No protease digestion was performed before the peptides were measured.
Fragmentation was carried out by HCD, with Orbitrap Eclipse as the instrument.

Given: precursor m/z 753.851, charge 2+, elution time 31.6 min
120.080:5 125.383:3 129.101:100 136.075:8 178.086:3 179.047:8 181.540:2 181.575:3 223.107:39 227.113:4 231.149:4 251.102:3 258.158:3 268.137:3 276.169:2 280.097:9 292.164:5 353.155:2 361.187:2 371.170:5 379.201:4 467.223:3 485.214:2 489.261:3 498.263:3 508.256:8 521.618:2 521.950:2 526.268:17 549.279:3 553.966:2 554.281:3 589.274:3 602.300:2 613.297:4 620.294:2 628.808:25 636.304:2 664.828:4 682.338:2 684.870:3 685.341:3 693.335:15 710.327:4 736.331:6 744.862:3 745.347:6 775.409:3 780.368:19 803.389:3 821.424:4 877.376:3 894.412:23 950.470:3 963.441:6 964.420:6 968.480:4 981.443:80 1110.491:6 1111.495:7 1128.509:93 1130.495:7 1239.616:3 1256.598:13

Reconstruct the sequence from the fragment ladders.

Converting the precursor at m/z 753.851 (2+) to neutral mass gives 1505.687 Da.

y-ion ladder, read starting at the C-terminus, from H2O plus a proton (19.018):
y1 179.047: +160.029 = C(+57.02)
y2 280.097: +101.050 = T
y4 549.279: +269.182 = a gap consistent with L/I + R
y5 636.304: +87.025 = S
y6 693.335: +57.031 = G
y7 780.368: +87.033 = S
y8 894.412: +114.044 = N
y9 981.443: +87.031 = S
y10 1128.509: +147.066 = F
y11 1256.598: +128.089 = K
Intact peptide (MH+) less the final y ion: 250.10 = a gap consistent with S + Y

b series from the N-terminal end, starting value H+ (1.007):
b2 251.102: +250.095 = a gap consistent with S + Y
b3 379.201: +128.099 = K
b4 526.268: +147.067 = F
b5 613.297: +87.029 = S

Reading, N- to C-terminus: <250.095>KFSNSGS<269.182>TC[Carbamidomethyl] (unresolved stretches are given as masses).

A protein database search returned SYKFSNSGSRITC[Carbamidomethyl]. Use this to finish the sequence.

250.095 Da is SY, whose residues add up to 250.095.
269.182 Da is RI, whose residues add up to 269.185.
Total: 1505.693 Da calculated, 1505.687 Da from the precursor.

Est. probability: 99%
Annotated peaks: y10 at 1128.509; y9 at 981.443; a2 at 223.107; y11++ at 628.808; y8 at 894.412; y7 at 780.368; b4 at 526.268; y6 at 693.335; y11 at 1256.598; y2 at 280.097; b4-H2O at 508.256; y1 at 179.047; Y immonium at 136.075; y10-NH3 at 1111.495; y10-H2O at 1110.491; prec-NH3++ at 745.347; y9-NH3 at 964.420; y9-H2O at 963.441; int(YK) at 292.164; F immonium at 120.080; b3 at 379.201; b12++ at 664.828; y12++ at 710.327; b5 at 613.297; y8-NH3 at 877.376; y4 at 549.279; b2 at 251.102; prec-H2O++ at 744.862; y11-NH3++ at 620.294; y5 at 636.304; int(KF) at 276.169; b3-H2O at 361.187